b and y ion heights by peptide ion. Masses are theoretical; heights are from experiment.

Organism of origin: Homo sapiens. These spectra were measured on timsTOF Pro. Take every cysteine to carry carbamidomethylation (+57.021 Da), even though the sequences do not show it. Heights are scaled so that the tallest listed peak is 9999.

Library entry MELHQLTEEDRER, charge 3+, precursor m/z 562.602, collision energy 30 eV
(304.162,6723) (y2); (460.263,6157) (y3); (467.715,9999) (y7++); (511.233,6723) (b4);
(524.257,3108) (y8++); (575.290,4633) (y4); (588.286,6498) (y9++); (656.816,9096) (y10++);
(713.358,6044) (y11++); (777.879,6044) (y12++); (1111.509,2937) (b9)

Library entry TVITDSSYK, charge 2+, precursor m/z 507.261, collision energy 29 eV
(397.208,2856) (y3); (484.240,3225) (y4); (599.267,3264) (y5); (617.314,2654) (b6);
(700.315,5224) (y6); (813.399,9999) (y7); (912.467,3427) (y8)

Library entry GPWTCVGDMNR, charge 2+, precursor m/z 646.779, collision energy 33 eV
(341.161,4233) (b3); (420.202,4465) (y3); (442.208,2232) (b4); (592.251,4929) (y5);
(691.319,4558) (y6); (701.308,3349) (b6); (758.329,3720) (b7); (851.350,7441) (y7);
(873.356,4465) (b8); (952.398,9999) (y8); (1138.477,1116) (y9)

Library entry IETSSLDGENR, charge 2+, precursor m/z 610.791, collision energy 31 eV
(243.134,3657) (b2); (289.162,2937) (y2); (344.182,1946) (b3); (418.204,1820) (y3);
(431.214,1621) (b4); (475.226,3513) (y4); (518.246,1910) (b5); (590.253,6430) (y5);
(703.337,2575) (y6); (746.357,1766) (b7); (790.369,6952) (y7); (877.401,4702) (y8);
(978.449,9999) (y9); (1107.491,1405) (y10)

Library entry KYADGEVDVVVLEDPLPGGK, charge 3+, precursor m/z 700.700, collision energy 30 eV
(261.156,4062) (y3); (358.208,5444) (y4); (439.698,4465) (b8++); (463.253,5624) (y9++);
(471.293,3259) (y5); (489.232,6874) (b9++); (512.787,3884) (y10++); (538.767,5131) (b10++);
(568.345,2500) (y6); (588.301,3794) (b11++); (683.372,3794) (y7); (709.364,5131) (b13++);
(763.362,2187) (b7); (812.415,9999) (y8); (878.389,9462) (b8); (925.499,2990) (y9);
(977.457,4465) (b9); (977.494,2232) (b19++); (1024.567,4777) (y10); (1076.526,4240) (b10);
(1123.636,2322) (y11); (1175.594,3481) (b11)

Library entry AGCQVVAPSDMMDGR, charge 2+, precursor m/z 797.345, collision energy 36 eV
(232.140,5888) (y2); (289.096,6166) (b3); (417.155,3410) (b4); (478.208,3598) (y4);
(516.224,5000) (b5); (609.248,4392) (y5); (615.292,6215) (b6); (686.329,5512) (b7);
(908.360,7197) (y8); (979.397,9999) (y9); (985.441,2524) (b10); (1078.466,4860) (y10);
(1177.534,4206) (y11); (1305.593,2802) (y12); (1362.549,3410) (b13)

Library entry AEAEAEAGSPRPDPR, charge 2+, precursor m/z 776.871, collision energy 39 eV
(272.124,3864) (b3); (272.172,9999) (y2); (401.167,3069) (b4); (737.405,3864) (y6);
(952.496,1992) (y9); (1081.538,2231) (y10); (1281.571,1753) (b13); (1281.618,4065) (y12)

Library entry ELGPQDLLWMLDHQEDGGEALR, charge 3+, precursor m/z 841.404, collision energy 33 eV
(525.267,2763) (b5); (670.315,7040) (y12++); (717.353,5395) (y7); (735.836,6972) (y13++);
(753.378,3684) (b7); (828.875,4934) (y14++); (885.417,7236) (y15++); (941.959,9999) (y16++);
(974.454,4277) (y9); (999.473,5854) (y17++); (1111.513,6118) (y10); (1140.539,5590) (y20++);
(1197.081,5195) (y21++)

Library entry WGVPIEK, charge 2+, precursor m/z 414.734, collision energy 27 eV
(244.108,3088) (b2); (276.155,9916) (y2); (389.239,9999) (y3); (440.229,4877) (b4);
(486.292,8456) (y4); (585.361,7074) (y5); (642.382,3496) (y6)

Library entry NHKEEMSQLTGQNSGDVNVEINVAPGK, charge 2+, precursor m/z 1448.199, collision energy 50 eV
(301.187,9765) (y3); (698.420,8485) (y7); (769.330,6625) (b6); (827.462,9999) (y8);
(1097.504,4533) (b9); (1139.642,4187) (y11); (1512.765,6742) (y15)

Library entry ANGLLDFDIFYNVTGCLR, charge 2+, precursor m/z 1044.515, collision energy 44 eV
(356.193,4794) (b4); (448.234,7192) (y3); (469.277,9179) (b5); (505.255,9999) (y4);
(584.304,1712) (b6); (606.303,5956) (y5); (705.371,4794) (y6); (731.372,4177) (b7);
(819.414,4658) (y7); (846.399,2054) (b8); (959.483,4384) (b9); (982.477,7944) (y8);
(1129.546,6918) (y9)

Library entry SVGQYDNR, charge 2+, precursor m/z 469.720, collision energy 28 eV
(289.162,4597) (y2); (404.189,4394) (y3); (567.252,5502) (y4); (695.311,3535) (y5);
(752.332,9999) (y6)